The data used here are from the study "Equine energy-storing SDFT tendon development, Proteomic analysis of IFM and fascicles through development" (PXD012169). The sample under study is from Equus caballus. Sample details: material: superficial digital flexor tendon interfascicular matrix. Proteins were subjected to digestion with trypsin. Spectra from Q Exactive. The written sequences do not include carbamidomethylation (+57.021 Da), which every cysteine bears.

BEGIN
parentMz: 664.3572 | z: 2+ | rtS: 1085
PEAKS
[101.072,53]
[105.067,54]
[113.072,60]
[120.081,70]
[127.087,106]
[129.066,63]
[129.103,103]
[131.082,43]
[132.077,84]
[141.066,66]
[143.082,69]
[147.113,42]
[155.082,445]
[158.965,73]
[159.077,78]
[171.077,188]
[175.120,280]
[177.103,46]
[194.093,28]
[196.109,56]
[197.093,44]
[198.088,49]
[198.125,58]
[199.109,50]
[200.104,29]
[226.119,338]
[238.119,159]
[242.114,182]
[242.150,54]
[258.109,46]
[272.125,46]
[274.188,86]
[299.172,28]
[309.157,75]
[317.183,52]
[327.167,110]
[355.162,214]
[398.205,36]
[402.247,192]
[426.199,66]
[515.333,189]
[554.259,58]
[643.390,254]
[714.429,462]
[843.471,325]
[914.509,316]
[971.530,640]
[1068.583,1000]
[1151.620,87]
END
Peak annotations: 101.072 Q immonium, 127.087 int. PG-CO, 129.066 int. GA, 131.082 a2, 141.066 b2-H2O, 155.082 int. PG, 159.077 b2, 175.120 y1, 199.109 int. TP, 200.104 int. AQ, 226.119 int. PGA, 242.114 b3-H2O, 242.150 int. QI, 258.109 int. GAE, 272.125 int. AEA, 274.188 y2, 327.167 int. TPGA, 355.162 int. PGAE, 402.247 y3, 426.199 int. PGAEA, 515.333 y4, 554.259 int. PGAEAQ, 643.390 y5, 714.429 y6, 843.471 y7, 914.509 y8, 971.530 y9, 1068.583 y10, 1151.620 y11-H2O
Ranked matches:
* ASTPGAEAQIQVR (firm)
Formula: C55H94N18O20
Theoretical neutral mass: 1326.6892 Da
Precursor mass error: +8.0 ppm
Explained intensity: 81%
From protein: Anion exchange protein (SLC4A1, Q2Z1P9)
Protein's organism: Equus caballus